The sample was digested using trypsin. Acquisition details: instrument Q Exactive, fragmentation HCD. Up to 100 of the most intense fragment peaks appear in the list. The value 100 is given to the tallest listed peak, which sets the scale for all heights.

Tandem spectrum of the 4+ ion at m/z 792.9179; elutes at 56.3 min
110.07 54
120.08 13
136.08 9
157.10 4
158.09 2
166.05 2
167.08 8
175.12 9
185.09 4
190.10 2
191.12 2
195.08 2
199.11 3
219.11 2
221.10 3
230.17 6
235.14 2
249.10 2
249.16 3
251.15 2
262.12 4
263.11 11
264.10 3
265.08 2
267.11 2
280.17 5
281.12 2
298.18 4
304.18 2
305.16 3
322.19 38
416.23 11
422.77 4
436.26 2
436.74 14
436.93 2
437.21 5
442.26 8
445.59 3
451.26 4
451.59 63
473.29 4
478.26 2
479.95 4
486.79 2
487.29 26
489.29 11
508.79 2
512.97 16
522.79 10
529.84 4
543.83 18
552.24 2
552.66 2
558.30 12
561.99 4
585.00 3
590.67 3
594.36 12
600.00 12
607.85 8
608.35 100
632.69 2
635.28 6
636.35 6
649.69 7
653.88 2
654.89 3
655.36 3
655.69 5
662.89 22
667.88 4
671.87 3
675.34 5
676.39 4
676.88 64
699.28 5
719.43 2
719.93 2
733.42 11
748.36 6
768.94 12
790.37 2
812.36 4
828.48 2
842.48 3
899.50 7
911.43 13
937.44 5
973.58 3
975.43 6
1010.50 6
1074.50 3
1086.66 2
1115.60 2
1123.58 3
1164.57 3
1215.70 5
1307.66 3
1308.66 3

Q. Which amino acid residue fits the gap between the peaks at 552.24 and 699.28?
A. The separation is 147.04, consistent with methionine (M) with oxidation at residue mass 147.04.

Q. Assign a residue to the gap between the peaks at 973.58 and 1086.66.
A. The spacing comes out at 113.08. That corresponds to leucine or isoleucine (L/I), residue mass 113.08.

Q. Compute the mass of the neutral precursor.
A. Evaluating 4 × (m/z − 1.00728) gives 3167.642 Da.

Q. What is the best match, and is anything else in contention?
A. [TMT6plex]-ADK[TMT6plex]AELEHIAFNPSLVYLM[Oxidation]DDFR, 99%

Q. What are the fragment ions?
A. 110.07 -> Imm-H | 120.08 -> Imm-F | 136.08 -> Imm-Y | 157.10 -> internal PS-CO | 158.09 -> y1-NH3 | 167.08 -> internal PS-H2O | 175.12 -> y1 | 185.09 -> internal PS | 219.11 -> y3++ | 230.17 -> intact tag | 249.10 -> internal EH-H2O | 251.15 -> internal HI | 262.12 -> internal FN | 267.11 -> internal EH | 280.17 -> internal PSL-H2O | 298.18 -> internal PSL | 304.18 -> y2-H2O | 305.16 -> y2-NH3 | 322.19 -> y2 | 416.23 -> b2 | 422.77 -> b4++ | 437.21 -> y3 | 451.59 -> b8+++ | 473.29 -> internal DK[TMT6plex] | 487.29 -> b5++ | 489.29 -> b9+++ | 512.97 -> b10+++ | 543.83 -> b6++ | 552.24 -> y4 | 561.99 -> b11+++ | 600.00 -> b12+++ | 608.35 -> b7++ | 635.28 -> y5-CH4SO | 667.88 -> b8-H2O++ | 676.88 -> b8++ | 699.28 -> y5 | 733.42 -> b9++ | 748.36 -> y6-CH4SO | 768.94 -> b10++ | 812.36 -> y6 | 842.48 -> b11++ | 899.50 -> b12++ | 911.43 -> y7-CH4SO | 973.58 -> b5 | 975.43 -> y7 | 1010.50 -> y8-CH4SO | 1074.50 -> y8 | 1086.66 -> b6 | 1123.58 -> y9-CH4SO | 1215.70 -> b7 | 1307.66 -> y11-CH4SO | 1308.66 -> y11-CH4SO isotope

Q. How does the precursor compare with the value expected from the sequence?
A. From the calculated m/z, 792.9165, an error of +1.8 ppm follows.

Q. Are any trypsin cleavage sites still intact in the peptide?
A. missed=1; after K3.